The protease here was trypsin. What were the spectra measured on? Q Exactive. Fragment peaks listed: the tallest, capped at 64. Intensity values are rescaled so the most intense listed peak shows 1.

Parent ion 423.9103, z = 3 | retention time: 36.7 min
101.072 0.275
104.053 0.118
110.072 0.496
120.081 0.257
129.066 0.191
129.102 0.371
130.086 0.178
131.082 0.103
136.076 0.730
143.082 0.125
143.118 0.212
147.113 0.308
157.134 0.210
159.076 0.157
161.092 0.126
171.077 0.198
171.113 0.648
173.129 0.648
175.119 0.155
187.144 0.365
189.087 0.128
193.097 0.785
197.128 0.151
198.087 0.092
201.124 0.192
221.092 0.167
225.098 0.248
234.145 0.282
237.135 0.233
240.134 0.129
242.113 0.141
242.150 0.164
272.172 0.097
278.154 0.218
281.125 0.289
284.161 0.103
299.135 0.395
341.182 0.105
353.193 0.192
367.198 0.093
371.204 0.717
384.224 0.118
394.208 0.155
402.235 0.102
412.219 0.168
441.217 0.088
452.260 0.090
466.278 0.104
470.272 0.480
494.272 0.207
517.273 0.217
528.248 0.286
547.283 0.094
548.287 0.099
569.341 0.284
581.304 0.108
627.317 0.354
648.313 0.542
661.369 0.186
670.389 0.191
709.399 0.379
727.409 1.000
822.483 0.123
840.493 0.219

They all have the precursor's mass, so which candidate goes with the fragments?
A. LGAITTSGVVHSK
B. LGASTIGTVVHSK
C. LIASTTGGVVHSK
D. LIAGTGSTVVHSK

Pick B, LGASTIGTVVHSK.

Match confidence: 99%
Ion assignments: 147.113 y1, 234.145 y2, 371.204 y3, 470.272 y4, 569.341 y5, 670.389 y6, 727.409 y7, 840.493 y8, 171.113 b2, 242.150 b3, 129.102 y1-H2O, 130.086 y1-NH3, 353.193 y3-H2O, 452.260 y4-H2O, 709.399 y7-H2O, 822.483 y8-H2O, 412.219 b5-H2O, 143.118 a2, 110.072 Imm-H